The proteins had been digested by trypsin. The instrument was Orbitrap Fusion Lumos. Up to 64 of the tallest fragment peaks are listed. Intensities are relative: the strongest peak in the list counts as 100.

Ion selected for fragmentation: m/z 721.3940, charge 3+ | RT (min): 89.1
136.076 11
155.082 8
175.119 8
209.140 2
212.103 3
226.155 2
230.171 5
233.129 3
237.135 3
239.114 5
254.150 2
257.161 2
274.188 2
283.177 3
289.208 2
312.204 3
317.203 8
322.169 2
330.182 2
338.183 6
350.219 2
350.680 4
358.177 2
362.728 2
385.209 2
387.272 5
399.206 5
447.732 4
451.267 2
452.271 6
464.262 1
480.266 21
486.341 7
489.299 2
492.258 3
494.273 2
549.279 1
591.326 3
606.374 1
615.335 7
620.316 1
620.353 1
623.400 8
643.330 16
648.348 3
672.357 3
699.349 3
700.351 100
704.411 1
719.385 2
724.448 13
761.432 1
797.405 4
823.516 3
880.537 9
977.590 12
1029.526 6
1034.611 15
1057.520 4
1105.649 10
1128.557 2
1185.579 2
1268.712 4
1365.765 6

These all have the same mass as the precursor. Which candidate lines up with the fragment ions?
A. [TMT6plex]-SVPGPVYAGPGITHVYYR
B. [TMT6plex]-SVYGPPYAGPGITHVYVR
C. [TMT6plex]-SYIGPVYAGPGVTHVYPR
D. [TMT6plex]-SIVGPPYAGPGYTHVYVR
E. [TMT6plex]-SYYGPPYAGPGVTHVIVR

E, [TMT6plex]-SYYGPPYAGPGVTHVIVR. Compare the matched b and y ions: 3 for A, 3 for B, 3 for C, 3 for D and 24 for E.

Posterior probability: 0.99
Interpreted peaks: 175.119 -> y1+, 274.188 -> y2+, 387.272 -> y3+, 486.341 -> y4+, 623.400 -> y5+, 312.204 -> y5++, 724.448 -> y6+, 362.728 -> y6++, 823.516 -> y7+, 880.537 -> y8+, 977.590 -> y9+, 489.299 -> y9++, 1034.611 -> y10+, 1105.649 -> y11+, 1268.712 -> y12+, 1365.765 -> y13+, 317.203 -> b1+, 480.266 -> b2+, 643.330 -> b3+, 700.351 -> b4+, 797.405 -> b5+, 1057.520 -> b7+, 1128.557 -> b8+, 1185.579 -> b9+, 257.161 -> y2-NH3+, 606.374 -> y5-NH3+, 289.208 -> a1+, 452.271 -> a2+, 615.335 -> a3+, 672.357 -> a4+, 1029.526 -> a7+, 155.082 -> internal GP, 209.140 -> internal HV-CO, 212.103 -> internal GPG, 237.135 -> internal HV, 239.114 -> internal TH, 254.150 -> internal PGV, 338.183 -> internal VTH, 350.219 -> internal HVI, 358.177 -> internal PPY, 451.267 -> internal THVI, 492.258 -> internal PGVTH, 591.326 -> internal PGVTHV, 136.076 -> Y immonium, 230.171 -> cleaved tag